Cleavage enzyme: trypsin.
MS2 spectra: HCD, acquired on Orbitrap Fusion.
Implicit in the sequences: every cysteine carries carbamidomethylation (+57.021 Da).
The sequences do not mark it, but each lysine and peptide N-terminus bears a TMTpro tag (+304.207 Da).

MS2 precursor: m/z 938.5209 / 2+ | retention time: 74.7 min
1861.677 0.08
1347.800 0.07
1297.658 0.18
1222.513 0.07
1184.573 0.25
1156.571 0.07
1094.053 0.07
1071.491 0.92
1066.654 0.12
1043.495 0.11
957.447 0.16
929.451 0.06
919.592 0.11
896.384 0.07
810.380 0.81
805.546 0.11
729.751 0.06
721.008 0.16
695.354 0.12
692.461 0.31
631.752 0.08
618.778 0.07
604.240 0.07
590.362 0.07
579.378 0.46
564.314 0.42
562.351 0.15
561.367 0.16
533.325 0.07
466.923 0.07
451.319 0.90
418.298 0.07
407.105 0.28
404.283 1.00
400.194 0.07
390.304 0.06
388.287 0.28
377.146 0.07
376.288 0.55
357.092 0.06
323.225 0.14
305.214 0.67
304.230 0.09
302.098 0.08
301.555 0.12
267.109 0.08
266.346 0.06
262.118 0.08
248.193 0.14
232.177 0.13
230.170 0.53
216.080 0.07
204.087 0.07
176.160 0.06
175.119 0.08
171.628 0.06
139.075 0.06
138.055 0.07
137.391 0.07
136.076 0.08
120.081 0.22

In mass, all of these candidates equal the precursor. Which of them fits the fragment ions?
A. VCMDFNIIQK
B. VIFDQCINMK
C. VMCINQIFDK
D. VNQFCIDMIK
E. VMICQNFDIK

A, VCMDFNIIQK. Counting the matched b and y ions gives 14 for A, 2 for B, 3 for C, 2 for D and 2 for E.

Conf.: 99%
Ions assigned:
ion	m/z
y1 +K	451.319
y2 +Q	579.378
y3 +I	692.461
y4 +I	805.546
y5 +N	919.592
y6 +F	1066.654
b1 +V	404.283
b2 +C	564.314
b3 +M	695.354
b4 +D	810.380
b5 +F	957.447
b6 +N	1071.491
b7 +I	1184.573
b8 +I	1297.658
y2-H2O	561.367
y2-NH3	562.351
a1	376.288
a5	929.451
a6	1043.495
internal FN	262.118
internal DFN	377.146
internal CMD	407.105
immonium F	120.081
cleaved tag	305.214